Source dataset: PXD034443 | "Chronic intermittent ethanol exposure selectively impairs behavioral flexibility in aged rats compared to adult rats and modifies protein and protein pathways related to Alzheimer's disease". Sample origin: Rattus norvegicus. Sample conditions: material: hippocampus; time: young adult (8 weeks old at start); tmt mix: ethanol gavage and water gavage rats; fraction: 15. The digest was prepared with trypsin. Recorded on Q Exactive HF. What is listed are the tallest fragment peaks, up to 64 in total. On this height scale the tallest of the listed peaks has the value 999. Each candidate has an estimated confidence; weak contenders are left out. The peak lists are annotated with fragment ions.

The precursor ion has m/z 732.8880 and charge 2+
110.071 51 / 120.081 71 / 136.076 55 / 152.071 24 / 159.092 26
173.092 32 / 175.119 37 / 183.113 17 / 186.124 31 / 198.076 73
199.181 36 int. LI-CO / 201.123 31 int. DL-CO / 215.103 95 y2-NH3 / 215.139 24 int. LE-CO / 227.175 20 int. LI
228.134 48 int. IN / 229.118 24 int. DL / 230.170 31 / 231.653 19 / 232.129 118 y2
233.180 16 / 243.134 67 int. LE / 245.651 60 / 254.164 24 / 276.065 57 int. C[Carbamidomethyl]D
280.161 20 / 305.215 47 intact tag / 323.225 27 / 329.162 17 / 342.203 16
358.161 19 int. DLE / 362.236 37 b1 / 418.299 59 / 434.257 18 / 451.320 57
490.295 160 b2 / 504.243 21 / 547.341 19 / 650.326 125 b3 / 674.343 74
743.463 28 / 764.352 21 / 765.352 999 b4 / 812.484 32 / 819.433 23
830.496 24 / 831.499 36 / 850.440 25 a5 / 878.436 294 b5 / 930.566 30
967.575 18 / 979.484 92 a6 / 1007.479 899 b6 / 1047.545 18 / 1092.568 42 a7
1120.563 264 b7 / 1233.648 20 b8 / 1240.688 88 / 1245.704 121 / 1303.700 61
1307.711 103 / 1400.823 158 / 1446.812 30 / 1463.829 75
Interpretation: [TMTpro]-GQC[Carbamidomethyl]DLELINV [99%]
Modifications: a TMTpro tag on the N-terminus and carbamidomethylation on C3
Theoretical neutral mass: 1463.7615 Da
Precursor mass error: -0.0 ppm
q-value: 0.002
Stretches of unproven order: N9-V10